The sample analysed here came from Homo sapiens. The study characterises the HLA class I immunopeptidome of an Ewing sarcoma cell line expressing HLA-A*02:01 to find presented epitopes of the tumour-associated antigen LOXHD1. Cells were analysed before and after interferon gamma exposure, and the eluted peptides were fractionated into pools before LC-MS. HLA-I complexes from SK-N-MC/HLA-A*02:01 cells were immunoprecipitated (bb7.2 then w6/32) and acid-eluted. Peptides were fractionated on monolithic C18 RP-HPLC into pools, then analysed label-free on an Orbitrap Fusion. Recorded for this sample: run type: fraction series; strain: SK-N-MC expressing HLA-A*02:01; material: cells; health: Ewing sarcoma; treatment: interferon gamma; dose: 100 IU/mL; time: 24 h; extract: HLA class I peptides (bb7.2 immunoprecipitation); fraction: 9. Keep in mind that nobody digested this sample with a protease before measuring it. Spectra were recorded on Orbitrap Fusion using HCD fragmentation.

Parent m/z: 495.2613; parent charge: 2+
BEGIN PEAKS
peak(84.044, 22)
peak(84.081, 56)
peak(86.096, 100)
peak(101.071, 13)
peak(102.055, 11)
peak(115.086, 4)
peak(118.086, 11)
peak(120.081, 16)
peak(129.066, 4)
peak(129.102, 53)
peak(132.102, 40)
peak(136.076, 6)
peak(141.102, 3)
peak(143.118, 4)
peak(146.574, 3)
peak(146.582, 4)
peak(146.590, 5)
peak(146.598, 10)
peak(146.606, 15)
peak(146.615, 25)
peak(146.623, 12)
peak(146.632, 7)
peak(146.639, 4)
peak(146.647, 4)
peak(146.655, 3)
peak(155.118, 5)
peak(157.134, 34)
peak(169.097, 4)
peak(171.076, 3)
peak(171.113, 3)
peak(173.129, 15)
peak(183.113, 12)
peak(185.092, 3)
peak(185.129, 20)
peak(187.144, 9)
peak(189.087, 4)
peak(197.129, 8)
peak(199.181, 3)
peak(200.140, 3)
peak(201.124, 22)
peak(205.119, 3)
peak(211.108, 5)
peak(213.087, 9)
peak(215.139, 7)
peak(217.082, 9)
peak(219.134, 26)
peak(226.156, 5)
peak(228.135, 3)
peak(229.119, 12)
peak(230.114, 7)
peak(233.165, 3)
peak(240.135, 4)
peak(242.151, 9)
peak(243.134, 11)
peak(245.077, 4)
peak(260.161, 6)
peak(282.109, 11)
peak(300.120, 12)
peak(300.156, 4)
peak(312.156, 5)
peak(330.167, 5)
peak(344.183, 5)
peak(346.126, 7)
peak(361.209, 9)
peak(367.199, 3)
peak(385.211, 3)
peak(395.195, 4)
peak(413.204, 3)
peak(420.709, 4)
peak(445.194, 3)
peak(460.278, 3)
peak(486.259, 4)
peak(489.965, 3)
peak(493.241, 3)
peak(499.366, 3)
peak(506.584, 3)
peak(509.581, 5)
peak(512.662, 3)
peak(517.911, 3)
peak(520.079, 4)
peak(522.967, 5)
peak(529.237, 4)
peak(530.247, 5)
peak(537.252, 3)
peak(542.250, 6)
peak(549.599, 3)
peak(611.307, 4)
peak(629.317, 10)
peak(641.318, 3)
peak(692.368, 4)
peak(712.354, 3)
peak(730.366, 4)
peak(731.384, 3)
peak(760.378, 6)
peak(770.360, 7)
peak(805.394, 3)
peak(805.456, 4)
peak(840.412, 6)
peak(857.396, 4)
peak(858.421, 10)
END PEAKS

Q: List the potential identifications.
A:
* ALTDEVTQL (fairly high)

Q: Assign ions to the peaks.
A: 132.10 y1, 260.16 y2, 361.21 y3, 460.28 y4, 805.39 y7, 185.13 b2, 530.25 b5, 629.32 b6, 730.37 b7, 858.42 b8, 242.15 y2-H2O, 243.13 y2-NH3, 344.18 y3-NH3, 611.31 b6-H2O, 712.35 b7-H2O, 840.41 b8-H2O, 157.13 a2, 486.26 precursor-H2O(2+), 312.16 internal-LTD-H2O, 330.17 internal-LTD, 346.13 internal-TDE, 445.19 internal-TDEV, 84.04 immonium E-H2O, 86.10 immonium L/I, 101.07 immonium Q, 102.06 immonium E

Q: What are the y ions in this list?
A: y1, y2, y3, y4 and y7.